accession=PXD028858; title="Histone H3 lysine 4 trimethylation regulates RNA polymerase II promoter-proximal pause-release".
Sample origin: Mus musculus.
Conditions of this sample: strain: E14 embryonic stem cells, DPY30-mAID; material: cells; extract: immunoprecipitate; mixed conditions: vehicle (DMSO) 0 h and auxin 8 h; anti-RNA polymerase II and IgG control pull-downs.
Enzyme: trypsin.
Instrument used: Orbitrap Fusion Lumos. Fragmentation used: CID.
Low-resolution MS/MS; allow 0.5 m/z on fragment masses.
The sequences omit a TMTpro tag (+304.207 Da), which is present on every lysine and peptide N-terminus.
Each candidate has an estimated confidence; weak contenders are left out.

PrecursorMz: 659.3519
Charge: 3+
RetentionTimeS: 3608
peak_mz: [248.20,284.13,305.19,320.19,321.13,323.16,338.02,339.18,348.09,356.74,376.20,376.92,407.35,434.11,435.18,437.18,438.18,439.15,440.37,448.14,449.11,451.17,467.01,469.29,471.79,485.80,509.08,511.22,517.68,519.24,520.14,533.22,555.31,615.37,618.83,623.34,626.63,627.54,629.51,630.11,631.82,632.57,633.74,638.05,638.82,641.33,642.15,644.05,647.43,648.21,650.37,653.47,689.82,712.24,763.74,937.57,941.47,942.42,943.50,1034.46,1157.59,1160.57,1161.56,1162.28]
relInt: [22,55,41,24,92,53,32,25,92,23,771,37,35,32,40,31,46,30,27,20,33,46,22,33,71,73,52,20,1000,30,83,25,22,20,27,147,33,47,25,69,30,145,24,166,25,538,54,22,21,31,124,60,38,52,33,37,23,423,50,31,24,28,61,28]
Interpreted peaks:
y1+	451.17
y3+	712.24
y5++	469.29
y6+	1034.46
y6++	517.68
b2+	555.31
b5+	942.42
b5++	471.79
b8++	632.57
b9++	689.82
b6++ or y10+++	520.14
y8-H2O++ or y8-NH3++	638.05
b5+ 13C	943.50
Matches:
1. LHEEEPPQNM(ox)K (firm, 99%)
Mods: oxidation on M10; Share of listed intensity explained: 39%; Cleavages seen: 6 of 10; Protein: Eukaryotic translation initiation factor 2A (Eif2a, Q8BJW6); Protein positions: 461-471